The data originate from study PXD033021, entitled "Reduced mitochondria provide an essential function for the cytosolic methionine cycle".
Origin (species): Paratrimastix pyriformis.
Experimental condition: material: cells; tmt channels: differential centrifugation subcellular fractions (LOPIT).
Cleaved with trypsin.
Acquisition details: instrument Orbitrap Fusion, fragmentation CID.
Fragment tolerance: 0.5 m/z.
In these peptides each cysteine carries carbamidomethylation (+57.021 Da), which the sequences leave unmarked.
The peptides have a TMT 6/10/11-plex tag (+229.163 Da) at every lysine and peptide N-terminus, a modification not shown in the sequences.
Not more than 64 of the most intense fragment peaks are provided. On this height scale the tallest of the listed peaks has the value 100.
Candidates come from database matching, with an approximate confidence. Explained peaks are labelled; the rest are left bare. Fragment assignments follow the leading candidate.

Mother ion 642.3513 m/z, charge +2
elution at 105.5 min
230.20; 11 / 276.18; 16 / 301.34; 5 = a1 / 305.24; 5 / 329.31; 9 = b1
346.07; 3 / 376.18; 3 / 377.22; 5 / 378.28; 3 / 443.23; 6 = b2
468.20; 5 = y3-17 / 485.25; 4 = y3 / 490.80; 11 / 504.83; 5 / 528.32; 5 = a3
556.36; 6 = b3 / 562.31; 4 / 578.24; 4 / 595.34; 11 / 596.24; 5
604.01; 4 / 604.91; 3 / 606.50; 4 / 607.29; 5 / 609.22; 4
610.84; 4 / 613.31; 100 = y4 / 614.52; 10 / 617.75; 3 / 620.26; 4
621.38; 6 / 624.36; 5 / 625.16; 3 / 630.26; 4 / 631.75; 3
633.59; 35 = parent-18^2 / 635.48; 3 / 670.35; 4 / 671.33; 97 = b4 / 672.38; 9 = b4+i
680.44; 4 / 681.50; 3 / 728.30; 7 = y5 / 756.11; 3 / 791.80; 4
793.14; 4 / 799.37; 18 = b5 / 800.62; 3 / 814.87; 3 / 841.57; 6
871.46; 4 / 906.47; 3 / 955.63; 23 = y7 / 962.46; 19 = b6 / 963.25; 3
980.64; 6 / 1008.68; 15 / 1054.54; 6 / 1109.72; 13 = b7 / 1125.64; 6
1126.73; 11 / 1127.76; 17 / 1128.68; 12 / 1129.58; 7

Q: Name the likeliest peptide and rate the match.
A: VNIDQYFR [99%]

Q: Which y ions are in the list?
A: y3, y4, y5 and y7.

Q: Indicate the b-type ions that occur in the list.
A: b1, b2, b3, b4, b5, b6 and b7.